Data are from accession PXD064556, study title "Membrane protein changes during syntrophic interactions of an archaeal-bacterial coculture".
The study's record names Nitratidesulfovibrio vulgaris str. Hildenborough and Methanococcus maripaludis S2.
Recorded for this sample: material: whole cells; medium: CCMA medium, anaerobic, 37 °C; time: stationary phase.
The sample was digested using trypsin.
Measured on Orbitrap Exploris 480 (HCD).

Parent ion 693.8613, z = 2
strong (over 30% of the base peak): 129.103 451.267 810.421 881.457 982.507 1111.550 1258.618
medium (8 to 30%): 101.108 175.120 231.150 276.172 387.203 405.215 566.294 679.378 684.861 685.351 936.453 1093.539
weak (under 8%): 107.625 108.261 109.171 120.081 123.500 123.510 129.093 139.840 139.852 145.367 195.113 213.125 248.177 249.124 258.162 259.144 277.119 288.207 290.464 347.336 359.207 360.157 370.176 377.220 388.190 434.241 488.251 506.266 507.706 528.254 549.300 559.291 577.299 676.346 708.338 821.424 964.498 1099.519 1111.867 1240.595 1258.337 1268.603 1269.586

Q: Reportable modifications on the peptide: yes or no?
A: No modification to report.

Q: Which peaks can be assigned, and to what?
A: {"175.12": "y1", "288.21": "y2", "451.27": "y3", "566.29": "y4", "679.38": "y5", "810.42": "y6", "881.46": "y7", "982.51": "y8", "1111.55": "y9", "1258.62": "y10", "276.17": "b2", "405.22": "b3", "506.27": "b4", "577.30": "b5", "708.34": "b6", "821.42": "b7", "936.45": "b8", "1099.52": "b9", "434.24": "y3-NH3", "964.50": "y8-H2O", "1093.54": "y9-H2O", "1240.60": "y10-H2O", "258.16": "b2-H2O", "259.14": "b2-NH3", "387.20": "b3-H2O", "388.19": "b3-NH3", "488.25": "b4-H2O", "559.29": "b5-H2O", "101.11": "a1", "248.18": "a2", "377.22": "a3", "684.86": "prec-H2O^2", "685.35": "prec-NH3^2", "249.12": "int(FE-CO)", "277.12": "int(FE)", "120.08": "imm F"}

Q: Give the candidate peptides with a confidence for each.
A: KFETAMLDYLR
How sure: confident
Competing matches: none

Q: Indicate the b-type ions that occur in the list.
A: b2, b3, b4, b5, b6, b7, b8 and b9.

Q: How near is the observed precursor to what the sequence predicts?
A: The calculated m/z comes out at 693.8579, for an error of +4.8 ppm.

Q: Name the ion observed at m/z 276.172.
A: The signal at m/z 276.172 is annotated b2: the first 2 residues (KF), charge 1+.